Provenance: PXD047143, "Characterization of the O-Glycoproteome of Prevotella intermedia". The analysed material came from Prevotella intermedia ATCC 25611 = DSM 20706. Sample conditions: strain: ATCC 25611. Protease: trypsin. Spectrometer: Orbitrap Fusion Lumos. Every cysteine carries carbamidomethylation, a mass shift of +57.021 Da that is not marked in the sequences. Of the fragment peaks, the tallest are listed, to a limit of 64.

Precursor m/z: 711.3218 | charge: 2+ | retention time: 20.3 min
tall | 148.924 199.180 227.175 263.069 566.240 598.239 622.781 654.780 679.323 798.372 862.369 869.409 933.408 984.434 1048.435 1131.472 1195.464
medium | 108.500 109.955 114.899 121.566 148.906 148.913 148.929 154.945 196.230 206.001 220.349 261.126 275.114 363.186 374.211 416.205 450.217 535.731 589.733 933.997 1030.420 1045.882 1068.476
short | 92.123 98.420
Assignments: y3 363.186; y4 450.217; y8 862.369; y9 933.408; y10 1048.435; y11 1195.464; y11²⁺ 598.239; y12²⁺ 654.780; b2 227.175; b3 374.211; y8-CH4SO 798.372; y9-CH4SO 869.409; y10-CH4SO 984.434; y10-H2O 1030.420; y11-CH4SO 1131.472; y11-CH4SO²⁺ 566.240; y12-CH4SO²⁺ 622.781; a2 199.180; prec-CH4SO²⁺ 679.323; int LM[Oxidation] 261.126; int M[Oxidation]D 263.069
Hits: {"ILM[Oxidation]DAGAM[Oxidation]HSTDK": "secure, 99%"}
Chemical formula: C57H96N16O22S2; Theoretical neutral mass: 1420.6327 Da; Explained intensity: 76%; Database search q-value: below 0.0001; Observed mass: 1420.629 Da